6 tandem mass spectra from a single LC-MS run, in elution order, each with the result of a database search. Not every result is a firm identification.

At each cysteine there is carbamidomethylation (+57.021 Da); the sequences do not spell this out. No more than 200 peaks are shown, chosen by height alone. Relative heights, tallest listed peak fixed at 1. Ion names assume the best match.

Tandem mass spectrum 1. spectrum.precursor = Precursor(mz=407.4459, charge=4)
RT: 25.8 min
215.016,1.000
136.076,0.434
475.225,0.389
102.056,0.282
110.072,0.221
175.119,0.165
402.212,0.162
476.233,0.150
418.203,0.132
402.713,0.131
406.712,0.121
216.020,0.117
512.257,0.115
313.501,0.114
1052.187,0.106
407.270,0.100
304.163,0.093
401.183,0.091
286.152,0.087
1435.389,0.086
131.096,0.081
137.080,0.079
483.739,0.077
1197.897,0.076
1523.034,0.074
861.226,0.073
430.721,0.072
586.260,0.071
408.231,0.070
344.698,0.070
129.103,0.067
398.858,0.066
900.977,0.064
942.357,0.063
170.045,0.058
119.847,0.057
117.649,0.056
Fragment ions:
| m/z | ion |
|---|---|
| 102.056 | Imm-E |
| 110.072 | Imm-H |
| 136.076 | Imm-Y |
| 137.080 | Imm-Y isotope |
| 175.119 | y1+ |
| 286.152 | y2-H2O+ |
| 304.163 | y2+ |
| 401.183 | y3-NH3+ |
| 402.212 | b7++ |
| 402.713 | b7++ isotope |
| 418.203 | y3+ |
| 475.225 | y4+ |
| 476.233 | y4+ isotope |
| 483.739 | b8++ |
| 512.257 | b9++ |
| 586.260 | y5-H2O+ |
Ranked matches:
- HKEHIASYGEGNER | 0.99
PTMs: none; Precursor mass error: -0.1 ppm

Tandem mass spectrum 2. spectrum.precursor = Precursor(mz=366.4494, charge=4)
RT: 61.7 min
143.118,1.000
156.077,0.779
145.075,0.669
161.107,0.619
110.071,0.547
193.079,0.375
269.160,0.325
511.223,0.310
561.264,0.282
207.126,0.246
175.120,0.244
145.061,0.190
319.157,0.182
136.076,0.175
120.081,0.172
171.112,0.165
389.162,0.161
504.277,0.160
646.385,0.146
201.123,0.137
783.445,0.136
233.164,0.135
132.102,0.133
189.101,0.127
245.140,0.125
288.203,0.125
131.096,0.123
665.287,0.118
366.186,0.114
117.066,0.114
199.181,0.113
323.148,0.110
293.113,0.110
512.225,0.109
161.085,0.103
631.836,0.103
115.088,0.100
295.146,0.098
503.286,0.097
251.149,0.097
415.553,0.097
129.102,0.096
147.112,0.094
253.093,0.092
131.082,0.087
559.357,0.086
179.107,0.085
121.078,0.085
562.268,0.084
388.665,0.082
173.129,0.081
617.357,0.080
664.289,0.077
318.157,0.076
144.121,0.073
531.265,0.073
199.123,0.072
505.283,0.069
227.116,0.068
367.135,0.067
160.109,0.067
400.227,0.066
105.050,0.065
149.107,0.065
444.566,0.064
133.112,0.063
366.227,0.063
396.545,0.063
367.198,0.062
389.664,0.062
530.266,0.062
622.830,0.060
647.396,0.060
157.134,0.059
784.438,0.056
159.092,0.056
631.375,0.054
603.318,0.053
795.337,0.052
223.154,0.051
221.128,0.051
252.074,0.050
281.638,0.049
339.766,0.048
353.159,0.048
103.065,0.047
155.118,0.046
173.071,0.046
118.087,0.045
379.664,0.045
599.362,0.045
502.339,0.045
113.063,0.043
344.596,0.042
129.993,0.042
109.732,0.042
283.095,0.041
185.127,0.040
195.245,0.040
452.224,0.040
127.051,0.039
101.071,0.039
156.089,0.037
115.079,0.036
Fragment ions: none
Ranked matches: no confident match

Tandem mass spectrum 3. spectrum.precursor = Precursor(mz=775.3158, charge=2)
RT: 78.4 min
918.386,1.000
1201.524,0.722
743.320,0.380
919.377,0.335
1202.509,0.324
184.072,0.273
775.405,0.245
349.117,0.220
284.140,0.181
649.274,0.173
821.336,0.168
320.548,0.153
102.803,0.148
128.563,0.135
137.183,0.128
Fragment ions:
| m/z | ion |
|---|---|
| 184.072 | b3-H2O+ |
| 284.140 | internal PW |
| 349.117 | b4+ |
| 649.274 | y5+ |
| 743.320 | prec-CH4SO++ |
| 821.336 | y7+ |
| 918.386 | y8+ |
| 1201.524 | y10+ |
Ranked matches:
- GSGM(ox)PWPGDESEER | 0.90
PTMs: oxidation on M4; Precursor mass error: +1.3 ppm; Organism: Physcomitrium patens

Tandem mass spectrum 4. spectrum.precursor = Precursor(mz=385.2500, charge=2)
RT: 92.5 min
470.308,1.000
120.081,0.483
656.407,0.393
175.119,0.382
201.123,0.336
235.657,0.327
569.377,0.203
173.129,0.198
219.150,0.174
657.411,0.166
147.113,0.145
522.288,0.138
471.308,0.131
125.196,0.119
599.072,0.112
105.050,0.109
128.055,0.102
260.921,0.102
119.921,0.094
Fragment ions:
| m/z | ion |
|---|---|
| 173.129 | a2+ |
| 175.119 | y1+ |
| 201.123 | b2+ |
| 235.657 | y4++ |
| 470.308 | y4+ |
| 471.308 | y4+ isotope |
| 569.377 | y5+ |
| 656.407 | y6+ |
| 657.411 | y6+ isotope |
Ranked matches:
- ISVPVVR | 0.85
- another sequence or form | 0.15
PTMs: none; Precursor mass error: -0.4 ppm; Organism: Physcomitrium patens

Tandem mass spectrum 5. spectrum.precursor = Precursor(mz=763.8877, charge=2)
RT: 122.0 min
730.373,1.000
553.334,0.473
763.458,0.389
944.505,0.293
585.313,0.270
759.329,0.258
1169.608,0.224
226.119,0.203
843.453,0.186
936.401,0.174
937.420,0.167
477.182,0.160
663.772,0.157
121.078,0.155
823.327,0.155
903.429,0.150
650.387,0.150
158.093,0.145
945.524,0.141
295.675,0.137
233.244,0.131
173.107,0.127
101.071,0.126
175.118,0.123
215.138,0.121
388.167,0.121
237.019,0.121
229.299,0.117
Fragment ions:
| m/z | ion |
|---|---|
| 101.071 | Imm-Q |
| 158.093 | y1-NH3+ |
| 175.118 | y1+ |
| 215.138 | a2+ |
| 226.119 | internal PQ |
| 585.313 | y10++ |
| 730.373 | y6+ |
| 843.453 | y7+ |
| 944.505 | y8+ |
| 1169.608 | y10+ |
Ranked matches:
- LEDPQTLPEISER | 0.90
PTMs: none; Precursor mass error: -1.0 ppm; Organism: Physcomitrium patens

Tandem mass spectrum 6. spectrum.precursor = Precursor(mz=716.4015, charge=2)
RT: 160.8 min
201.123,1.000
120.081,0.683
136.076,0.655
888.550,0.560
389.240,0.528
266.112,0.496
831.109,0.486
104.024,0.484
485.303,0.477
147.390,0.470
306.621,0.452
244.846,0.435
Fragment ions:
| m/z | ion |
|---|---|
| 201.123 | b2+ |
| 389.240 | y3+ |
| 485.303 | y4-NH3+ |
| 888.550 | y8+ |
Ranked matches:
- LSDDLSSLVLIEK | 0.80
- another sequence or form | 0.20

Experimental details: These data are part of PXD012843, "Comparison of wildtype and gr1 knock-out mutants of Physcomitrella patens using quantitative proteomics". Sample species: Physcomitrium patens. Experimental condition: material: protonema; treatment: high light; time: 1 h; mixed genotypes: wild type background (plastid roGFP2 sensor line) and gr1 knockout. Proteolysis was carried out with trypsin. The mass spectrometer used was Q Exactive, with HCD as the fragmentation method.